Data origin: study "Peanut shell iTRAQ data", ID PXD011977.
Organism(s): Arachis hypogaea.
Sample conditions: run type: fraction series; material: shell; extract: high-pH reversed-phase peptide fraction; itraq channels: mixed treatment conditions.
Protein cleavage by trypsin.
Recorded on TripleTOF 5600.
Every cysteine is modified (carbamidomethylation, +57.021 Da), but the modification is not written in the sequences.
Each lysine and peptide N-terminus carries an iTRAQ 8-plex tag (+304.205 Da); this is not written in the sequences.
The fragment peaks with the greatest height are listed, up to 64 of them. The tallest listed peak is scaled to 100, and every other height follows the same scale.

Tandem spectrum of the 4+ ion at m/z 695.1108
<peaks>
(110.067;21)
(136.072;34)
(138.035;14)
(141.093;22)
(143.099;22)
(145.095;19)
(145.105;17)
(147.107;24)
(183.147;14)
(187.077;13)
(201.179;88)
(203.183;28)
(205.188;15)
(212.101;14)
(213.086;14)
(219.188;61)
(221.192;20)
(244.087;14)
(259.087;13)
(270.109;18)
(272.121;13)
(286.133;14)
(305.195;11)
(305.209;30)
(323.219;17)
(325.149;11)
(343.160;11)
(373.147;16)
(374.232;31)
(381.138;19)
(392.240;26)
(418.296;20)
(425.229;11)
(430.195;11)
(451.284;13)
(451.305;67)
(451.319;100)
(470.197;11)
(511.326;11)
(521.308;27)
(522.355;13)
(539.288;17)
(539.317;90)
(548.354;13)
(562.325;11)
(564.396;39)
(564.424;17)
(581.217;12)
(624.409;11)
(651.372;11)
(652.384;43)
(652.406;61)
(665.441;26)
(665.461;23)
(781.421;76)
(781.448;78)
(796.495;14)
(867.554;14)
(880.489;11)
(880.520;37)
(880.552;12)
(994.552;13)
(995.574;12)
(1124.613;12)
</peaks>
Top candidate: SFIEVNEEGTEAAAASAMTIK (0.99)
Modified residues: only the fixed ones
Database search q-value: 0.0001
Protein match: Serpin domain-containing protein (Ahy_A08g037862, A0A445BS04)
Organism: Arachis hypogaea
Identified fragments:
<peaks>
(110.067;21) = none
(136.072;34) = none
(138.035;14) = none
(141.093;22) = none
(143.099;22) = none
(145.095;19) = none
(145.105;17) = none
(147.107;24) = none
(183.147;14) = none
(187.077;13) = none
(201.179;88) = none
(203.183;28) = none
(205.188;15) = none
(212.101;14) = none
(213.086;14) = none
(219.188;61) = none
(221.192;20) = none
(244.087;14) = none
(259.087;13) = none
(270.109;18) = none
(272.121;13) = none
(286.133;14) = none
(305.195;11) = none
(305.209;30) = none
(323.219;17) = none
(325.149;11) = int. EVN-H2O
(343.160;11) = int. EVN
(373.147;16) = none
(374.232;31) = none
(381.138;19) = none
(392.240;26) = b1
(418.296;20) = none
(425.229;11) = none
(430.195;11) = none
(451.284;13) = none
(451.305;67) = none
(451.319;100) = y1
(470.197;11) = none
(511.326;11) = a2
(521.308;27) = b2-H2O
(522.355;13) = none
(539.288;17) = none
(539.317;90) = b2
(548.354;13) = none
(562.325;11) = none
(564.396;39) = y2
(564.424;17) = none
(581.217;12) = none
(624.409;11) = a3
(651.372;11) = none
(652.384;43) = none
(652.406;61) = b3
(665.441;26) = y3
(665.461;23) = none
(781.421;76) = none
(781.448;78) = b4
(796.495;14) = y4
(867.554;14) = none
(880.489;11) = none
(880.520;37) = b5
(880.552;12) = none
(994.552;13) = b6
(995.574;12) = none
(1124.613;12) = none
</peaks>